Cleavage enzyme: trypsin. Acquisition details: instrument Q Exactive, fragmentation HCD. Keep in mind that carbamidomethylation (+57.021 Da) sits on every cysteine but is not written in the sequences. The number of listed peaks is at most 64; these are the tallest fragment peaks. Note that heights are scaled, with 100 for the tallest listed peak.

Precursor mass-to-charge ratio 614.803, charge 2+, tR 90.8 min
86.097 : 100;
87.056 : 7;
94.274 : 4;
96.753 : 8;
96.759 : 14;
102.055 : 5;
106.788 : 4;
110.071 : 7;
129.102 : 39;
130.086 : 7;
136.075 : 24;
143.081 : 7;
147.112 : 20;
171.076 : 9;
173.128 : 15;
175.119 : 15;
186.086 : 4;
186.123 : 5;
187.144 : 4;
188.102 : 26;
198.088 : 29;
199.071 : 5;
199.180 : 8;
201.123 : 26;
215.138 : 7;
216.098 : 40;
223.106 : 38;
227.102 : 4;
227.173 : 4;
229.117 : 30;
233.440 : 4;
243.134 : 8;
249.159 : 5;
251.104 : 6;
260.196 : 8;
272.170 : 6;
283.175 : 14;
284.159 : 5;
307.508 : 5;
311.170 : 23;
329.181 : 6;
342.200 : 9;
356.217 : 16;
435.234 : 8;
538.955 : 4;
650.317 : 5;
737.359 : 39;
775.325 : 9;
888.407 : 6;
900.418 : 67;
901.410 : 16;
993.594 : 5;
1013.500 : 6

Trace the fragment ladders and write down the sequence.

Precursor (2+) at m/z 614.803: neutral mass 1227.591 Da.

For the y series, read from the C-terminus and start from water plus a proton (19.018):
y1 175.119: +156.101 = R
y2 272.170: +97.051 = P
y3 435.234: +163.064 = Y
y5 650.317: +215.083 = possibly N + T, or Q + S
y6 737.359: +87.042 = S
y7 900.418: +163.059 = Y
y8 1013.500: +113.082 = L/I
The whole peptide (MH+) lies 215.10 above the last y ion, matching possibly N + T, or Q + S

b ladder, starting at 1.007 for a proton, read from the N-terminus:
b2 216.098: +215.091 = possibly N + T, or Q + S
b3 329.181: +113.083 = L/I

Result: [215.091]LYS[215.083]YPR, incomplete where a mass is shown. Any L could be I.

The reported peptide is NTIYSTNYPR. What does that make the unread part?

215.091: NT, 215.091 by calculation
215.083: TN, 215.091 by calculation
Its calculated mass is 1227.588 Da, and the precursor gives 1227.591.

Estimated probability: 99%
Peak labels: 175.119 is y1, 272.170 is y2, 435.234 is y3, 650.317 is y5, 737.359 is y6, 900.418 is y7, 1013.500 is y8, 216.098 is b2, 329.181 is b3, 198.088 is b2-H2O, 199.071 is b2-NH3, 311.170 is b3-H2O, 87.056 is a1, 188.102 is a2, 187.144 is int TI-CO, 215.138 is int TI, 223.106 is int YS-CO, 251.104 is int YS, 86.097 is imm(L/I), 136.075 is imm(Y)